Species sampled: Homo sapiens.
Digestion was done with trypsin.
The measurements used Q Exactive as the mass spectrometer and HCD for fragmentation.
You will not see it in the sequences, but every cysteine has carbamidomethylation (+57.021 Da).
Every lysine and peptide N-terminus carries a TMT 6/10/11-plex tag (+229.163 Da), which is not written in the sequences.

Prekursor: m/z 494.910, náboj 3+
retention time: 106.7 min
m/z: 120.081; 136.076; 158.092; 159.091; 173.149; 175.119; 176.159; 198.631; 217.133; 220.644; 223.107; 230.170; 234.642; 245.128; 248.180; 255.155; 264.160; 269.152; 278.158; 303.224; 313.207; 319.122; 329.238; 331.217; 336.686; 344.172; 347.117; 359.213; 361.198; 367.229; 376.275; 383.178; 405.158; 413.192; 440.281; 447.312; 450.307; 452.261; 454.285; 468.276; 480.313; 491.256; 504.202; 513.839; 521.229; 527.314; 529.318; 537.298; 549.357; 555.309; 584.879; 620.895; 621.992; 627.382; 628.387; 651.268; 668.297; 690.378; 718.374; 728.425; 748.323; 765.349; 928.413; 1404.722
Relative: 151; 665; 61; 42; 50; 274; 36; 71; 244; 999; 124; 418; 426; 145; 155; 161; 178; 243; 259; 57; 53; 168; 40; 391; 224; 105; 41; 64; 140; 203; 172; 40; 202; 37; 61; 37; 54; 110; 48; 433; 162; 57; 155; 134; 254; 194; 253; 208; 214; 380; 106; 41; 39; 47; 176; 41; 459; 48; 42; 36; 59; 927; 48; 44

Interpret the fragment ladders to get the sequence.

At charge 3+, a precursor m/z of 494.910 gives a neutral mass of 1481.708 Da.

y series from the C-terminal end, starting value H2O + H+ (19.018):
y1 175.119: +156.101 = R
y2 361.198: +186.079 = W
y3 521.229: +160.031 = C(+57.02)
y4 668.297: +147.068 = F
y5 765.349: +97.052 = P
y6 928.413: +163.064 = Y
Spacing between the final y ion and MH+: 554.30 = a gap (residues unknown)

b series, reading in from the N-terminus, initial value a proton (1.007):
b1 331.217: +330.210 = T with the terminal +229.16
b2 468.276: +137.059 = H
b3 555.309: +87.033 = S
b4 718.374: +163.065 = Y

Result: THSYPFCWR, 1481.708 Da (calculated).

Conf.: 0.99
Explained peaks:
imm. F	120.08
imm. Y	136.08
y1-17	158.09
imm. W	159.09
y1	175.12
internal-PF-28	217.13
intact tag	230.17
b2^2	234.64
internal-PF	245.13
b3-18^2	269.15
b3^2	278.16
a1	303.22
internal-CW-28	319.12
b1	331.22
y2-17	344.17
internal-CW	347.12
y2	361.20
y5^2	383.18
internal-PFC	405.16
a2	440.28
b2	468.28
y3-17	504.20
y3	521.23
a3	527.31
b3-18	537.30
b3	555.31
y4-17	651.27
y4	668.30
a4	690.38
b4	718.37
y5-17	748.32
y5	765.35
y6	928.41